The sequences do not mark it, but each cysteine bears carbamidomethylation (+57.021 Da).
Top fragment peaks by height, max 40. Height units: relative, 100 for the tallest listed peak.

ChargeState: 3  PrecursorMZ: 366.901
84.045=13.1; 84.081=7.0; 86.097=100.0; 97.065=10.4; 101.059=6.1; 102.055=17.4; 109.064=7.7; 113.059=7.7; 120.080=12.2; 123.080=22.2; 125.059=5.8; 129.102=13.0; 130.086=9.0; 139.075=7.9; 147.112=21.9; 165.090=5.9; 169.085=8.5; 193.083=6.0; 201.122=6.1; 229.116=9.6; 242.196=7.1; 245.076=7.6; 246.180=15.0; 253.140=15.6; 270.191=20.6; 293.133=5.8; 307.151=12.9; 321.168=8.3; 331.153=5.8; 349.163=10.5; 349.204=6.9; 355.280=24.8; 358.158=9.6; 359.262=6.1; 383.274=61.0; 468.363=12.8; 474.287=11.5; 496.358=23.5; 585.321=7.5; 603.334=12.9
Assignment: RLLLEDLVK
Est. probability: 99%
Mods: none
Elemental formula: C50H91N13O14
Explained intensity: 72%
Bond coverage: 7 of 8
From protein: Acetyl-CoA carboxylase 1 (Acaca, Q5SWU9)
Organism: Mus musculus
Observed mass: 1097.681 Da
Stretches of unproven order: R1-L2
Interpreted peaks: 147.112 y1 +K | 246.180 y2 +V | 359.262 y3 +L | 474.287 y4 +D | 603.334 y5 +E | 270.191 b2 +RL | 383.274 b3 +L | 496.358 b4 +L | 129.102 y1-18 | 130.086 y1-17 | 585.321 y5-18 | 242.196 a2 | 355.280 a3 | 468.363 a4 | 201.122 internal-DL-28 | 229.116 internal-DL | 245.076 internal-ED | 358.158 internal-LED | 84.045 Imm-E-18 | 84.081 Imm-K-17 | 86.097 Imm-L/I | 102.055 Imm-E

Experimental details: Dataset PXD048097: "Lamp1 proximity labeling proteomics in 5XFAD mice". Sample origin: Mus musculus. Experimental condition: treatment: proximity labeling with Lamp1 bait. Peptides were generated by digestion with trypsin. Instrument: Q Exactive (fragmentation by HCD).